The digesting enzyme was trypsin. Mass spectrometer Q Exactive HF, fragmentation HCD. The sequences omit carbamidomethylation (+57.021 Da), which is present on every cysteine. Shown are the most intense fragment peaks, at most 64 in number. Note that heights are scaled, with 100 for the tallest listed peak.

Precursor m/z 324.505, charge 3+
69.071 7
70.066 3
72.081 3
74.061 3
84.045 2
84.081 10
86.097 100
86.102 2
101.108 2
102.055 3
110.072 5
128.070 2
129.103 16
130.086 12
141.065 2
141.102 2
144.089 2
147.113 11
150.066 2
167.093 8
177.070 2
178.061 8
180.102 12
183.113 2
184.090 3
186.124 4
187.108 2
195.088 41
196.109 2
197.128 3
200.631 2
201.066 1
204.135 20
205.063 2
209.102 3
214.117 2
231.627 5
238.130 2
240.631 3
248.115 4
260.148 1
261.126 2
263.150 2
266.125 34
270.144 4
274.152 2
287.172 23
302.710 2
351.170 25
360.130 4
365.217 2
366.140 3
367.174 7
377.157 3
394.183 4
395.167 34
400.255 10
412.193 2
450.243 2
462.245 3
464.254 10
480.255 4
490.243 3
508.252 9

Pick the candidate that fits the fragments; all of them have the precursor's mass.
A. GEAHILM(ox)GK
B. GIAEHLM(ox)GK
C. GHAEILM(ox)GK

Option C.

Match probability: 0.99
Peak assignments: 74.061 is y1^2+; 84.045 is imm E-18; 84.081 is imm K-17; 86.097 is imm L/I; 101.108 is imm K; 102.055 is imm E; 110.072 is imm H; 129.103 is y1-18; 130.086 is y1-17; 147.113 is y1; 167.093 is a2; 177.070 is internal M(ox)G-28; 186.124 is y2-18; 187.108 is y2-17; 195.088 is b2; 204.135 is y2; 205.063 is internal M(ox)G; 209.102 is internal HA; 238.130 is a3; 248.115 is b3-18; 261.126 is internal LM(ox); 266.125 is b3; 287.172 is y3-64; 351.170 is y3; 367.174 is a4; 377.157 is b4-18; 395.167 is b4; 400.255 is y4-64; 464.254 is y4; 480.255 is a5; 490.243 is b5-18; 508.252 is b5